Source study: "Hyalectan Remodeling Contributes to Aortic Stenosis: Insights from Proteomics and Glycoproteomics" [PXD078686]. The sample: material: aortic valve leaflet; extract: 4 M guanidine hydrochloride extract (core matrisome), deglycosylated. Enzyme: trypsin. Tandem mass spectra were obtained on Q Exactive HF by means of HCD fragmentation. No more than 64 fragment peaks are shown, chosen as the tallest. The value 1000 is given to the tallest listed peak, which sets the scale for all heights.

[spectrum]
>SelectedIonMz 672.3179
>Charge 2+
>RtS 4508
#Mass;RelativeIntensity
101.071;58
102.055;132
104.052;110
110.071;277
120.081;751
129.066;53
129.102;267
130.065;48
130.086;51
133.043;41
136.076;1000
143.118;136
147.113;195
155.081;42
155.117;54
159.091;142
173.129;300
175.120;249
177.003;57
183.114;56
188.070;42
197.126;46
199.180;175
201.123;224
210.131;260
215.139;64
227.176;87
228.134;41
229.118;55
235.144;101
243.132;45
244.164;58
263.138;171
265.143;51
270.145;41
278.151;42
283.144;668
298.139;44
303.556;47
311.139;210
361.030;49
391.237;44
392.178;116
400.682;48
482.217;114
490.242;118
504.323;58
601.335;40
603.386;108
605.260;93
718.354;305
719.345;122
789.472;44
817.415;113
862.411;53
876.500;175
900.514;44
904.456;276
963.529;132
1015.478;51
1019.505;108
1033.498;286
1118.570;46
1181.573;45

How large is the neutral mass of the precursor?
Taking the proton mass 1.00728 off the m/z and then multiplying by 2 gives 1342.621 Da.

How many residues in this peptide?
10 amino acid residues.

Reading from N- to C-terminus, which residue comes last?
It is tryptophan (W).

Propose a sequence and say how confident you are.
YFESVLDREW (99%)

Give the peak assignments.
490.242: y3, 718.354: y5, 817.415: y6, 904.456: y7, 1033.498: y8, 311.139: b2, 1015.478: y8-H2O, 283.144: a2, 201.123: internal-LD-CO, 229.118: internal-LD, 102.055: immonium E, 120.081: immonium F, 136.076: immonium Y, 159.091: immonium W

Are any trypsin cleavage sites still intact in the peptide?
Missed after R8; count 1.

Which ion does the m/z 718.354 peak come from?
Assignment for m/z 718.354: y5, i.e. the last 5 residues (LDREW), charge 1+.

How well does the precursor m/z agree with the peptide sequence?
From the calculated m/z, 672.3170, an error of +1.4 ppm follows.